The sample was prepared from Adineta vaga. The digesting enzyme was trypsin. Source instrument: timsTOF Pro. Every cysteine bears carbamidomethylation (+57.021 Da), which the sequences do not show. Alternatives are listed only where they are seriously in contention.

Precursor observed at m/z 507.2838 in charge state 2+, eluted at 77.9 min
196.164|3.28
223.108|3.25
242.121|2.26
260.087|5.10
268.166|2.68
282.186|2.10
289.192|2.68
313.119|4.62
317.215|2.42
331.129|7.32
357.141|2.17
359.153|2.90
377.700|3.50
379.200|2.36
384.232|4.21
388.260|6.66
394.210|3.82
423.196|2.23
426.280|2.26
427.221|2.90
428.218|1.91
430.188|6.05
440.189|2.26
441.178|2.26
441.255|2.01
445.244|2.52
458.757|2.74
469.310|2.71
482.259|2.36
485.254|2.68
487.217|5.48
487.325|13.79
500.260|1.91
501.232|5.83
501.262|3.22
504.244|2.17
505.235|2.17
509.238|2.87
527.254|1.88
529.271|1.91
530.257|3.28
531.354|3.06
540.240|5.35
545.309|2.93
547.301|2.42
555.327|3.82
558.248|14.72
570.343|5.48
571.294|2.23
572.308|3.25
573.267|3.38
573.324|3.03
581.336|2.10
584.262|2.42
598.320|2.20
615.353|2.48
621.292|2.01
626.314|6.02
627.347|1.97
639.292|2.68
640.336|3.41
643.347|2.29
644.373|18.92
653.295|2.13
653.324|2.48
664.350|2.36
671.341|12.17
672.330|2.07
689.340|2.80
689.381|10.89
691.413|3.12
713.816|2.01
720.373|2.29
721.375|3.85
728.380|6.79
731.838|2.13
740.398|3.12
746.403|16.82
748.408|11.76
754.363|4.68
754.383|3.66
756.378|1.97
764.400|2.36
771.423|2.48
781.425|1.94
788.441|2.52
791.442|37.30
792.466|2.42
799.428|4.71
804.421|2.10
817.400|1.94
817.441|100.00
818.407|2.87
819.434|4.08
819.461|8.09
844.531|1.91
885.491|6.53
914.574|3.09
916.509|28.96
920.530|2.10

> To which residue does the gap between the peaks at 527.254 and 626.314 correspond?
gap=99.060; residue=valine (V); residue mass=99.068

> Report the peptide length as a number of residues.
Length: 11 residues.

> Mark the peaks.
int. GSD (260.087), b3 (268.166), y3 (317.215), int. GSDV (359.153), y4 (388.260), b5-H2O (394.210), y10++ (458.757), y5 (487.325), b6-H2O (509.238), b6 (527.254), a7 (598.320), b7 (626.314), y7 (689.381), y8-H2O (728.380), y8 (746.403), b9 (754.363), y9-H2O (799.428), y9 (817.441), y10 (916.509)

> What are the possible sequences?
PVAGSDVAGIK
Estimated probability: 99%

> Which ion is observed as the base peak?
The ion at m/z 817.441 is y9, corresponding to the last 9 residues (AGSDVAGIK), charge 1+.

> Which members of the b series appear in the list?
b3, b6, b7 and b9.

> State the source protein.
Medium-chain specific acyl-CoA dehydrogenase, mitochondrial (EDS130_LOCUS8398, A0A813XX18, Adineta ricciae), residues 166 to 176; number of other genes with the same peptide: 1.

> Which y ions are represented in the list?
y3, y4, y5, y7, y8, y9 and y10.